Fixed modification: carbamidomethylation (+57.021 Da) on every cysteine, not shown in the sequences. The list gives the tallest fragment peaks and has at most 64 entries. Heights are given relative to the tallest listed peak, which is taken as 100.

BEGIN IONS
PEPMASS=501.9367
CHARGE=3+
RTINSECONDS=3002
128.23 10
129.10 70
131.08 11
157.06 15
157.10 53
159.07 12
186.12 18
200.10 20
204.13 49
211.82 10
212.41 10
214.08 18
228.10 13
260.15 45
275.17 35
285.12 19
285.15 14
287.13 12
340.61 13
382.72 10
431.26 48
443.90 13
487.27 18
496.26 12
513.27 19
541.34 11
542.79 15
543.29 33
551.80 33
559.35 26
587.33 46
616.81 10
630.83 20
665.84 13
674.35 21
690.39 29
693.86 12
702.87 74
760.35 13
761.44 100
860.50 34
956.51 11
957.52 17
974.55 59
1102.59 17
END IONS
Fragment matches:
y2+ +GK	204.13
y3+ +A	275.17
y5+ +GV	431.26
y6+ +K	559.35
y7+ +M	690.39
y8+ +A	761.44
y9+ +V	860.50
y10+ +N	974.55
y11+ +Q	1102.59
y11++	551.80
y12++ +A	587.33
y13++ +S	630.83
y14++ +S	674.35
y15++ +G	702.87
b2+ +VG	157.10
y2-H2O+	186.12
y10-NH3+	957.52
y11-NH3++	543.29
y14-NH3++	665.84
y15-H2O++	693.86
a2+	129.10
precursor-NH3+++	496.26
int SA-CO	131.08
int SA	159.07
int AQ	200.10
int NVA	285.15
int SAQ	287.13
Peptide: VGSSAQNVAMKGVAGK
Confidence: firm
Mods: none; Molecular formula: C62H110N20O21S; Calculated monoisotopic mass: 1502.7875 Da; Error: +0.5 ppm; Explained intensity: 77%; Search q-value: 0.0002; Neutral mass: 1502.788 Da; Order not shown by the fragments: G12-V13, G15-K16

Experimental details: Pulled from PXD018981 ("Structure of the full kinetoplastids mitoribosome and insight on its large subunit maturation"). Species in the dataset: Leishmania tarentolae and Trypanosoma cruzi cruzi. Digest: trypsin. Acquisition instrument: Q Exactive.